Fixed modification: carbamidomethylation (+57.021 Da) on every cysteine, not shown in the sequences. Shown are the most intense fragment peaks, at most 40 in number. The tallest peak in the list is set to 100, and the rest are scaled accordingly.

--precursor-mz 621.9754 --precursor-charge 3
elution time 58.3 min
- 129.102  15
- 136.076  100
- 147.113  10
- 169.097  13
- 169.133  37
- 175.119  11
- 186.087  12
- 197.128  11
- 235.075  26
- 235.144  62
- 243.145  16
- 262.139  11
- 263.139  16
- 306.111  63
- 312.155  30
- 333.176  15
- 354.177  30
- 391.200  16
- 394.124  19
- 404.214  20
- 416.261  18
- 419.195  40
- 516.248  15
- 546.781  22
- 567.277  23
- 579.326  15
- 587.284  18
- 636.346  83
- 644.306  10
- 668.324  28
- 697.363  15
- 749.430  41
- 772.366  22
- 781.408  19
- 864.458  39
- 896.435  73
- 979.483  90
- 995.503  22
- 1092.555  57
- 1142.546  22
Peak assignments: 147.113 y1 +K; 262.139 y2 +D; 333.176 y3 +A; 404.214 y4 +A; 567.277 y5 +Y; 668.324 y6 +T; 781.408 y7 +L; 896.435 y8 +D; 995.503 y9 +V; 1092.555 y10 +P; 546.781 y10(2+); 235.075 b2 +SM(+15.99); 306.111 b3 +A; 419.195 b4 +L; 516.248 b5 +P; 587.284 b6 +A; 644.306 b7 +G; 772.366 b8 +Q; 129.102 y1-18; 391.200 a4; 169.097 internal-PA; 169.133 internal-PV-28; 186.087 internal-GQ; 197.128 internal-PV; 312.155 internal-PVD; 354.177 internal-PAGQ; 136.076 imm. Y
Matches: {"SM(+15.99)ALPAGQPVDLTYAADK": "99%"}
Formula: C81H130N20O28S | Mass error: -2.2 ppm | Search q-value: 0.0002 | Measured neutral mass: 1862.904 Da | Residues the ladder does not order: S1-M2
Likely also present: VYDDLGYGALR/2 at m/z 621.31, with 175.119 y1; 263.139 b2; 416.261 y4; 579.326 y5; 636.346 y6; 749.430 y7; 864.458 y8; 979.483 y9; 1142.546 y10

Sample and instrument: Material from Segatella baroniae B14 was analysed. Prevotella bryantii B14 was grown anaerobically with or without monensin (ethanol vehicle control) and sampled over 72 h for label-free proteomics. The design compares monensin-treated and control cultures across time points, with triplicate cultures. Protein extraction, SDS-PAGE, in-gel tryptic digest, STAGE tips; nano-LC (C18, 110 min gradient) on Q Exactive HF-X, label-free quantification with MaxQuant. Digestion enzyme: trypsin. The spectra were recorded with HCD fragmentation.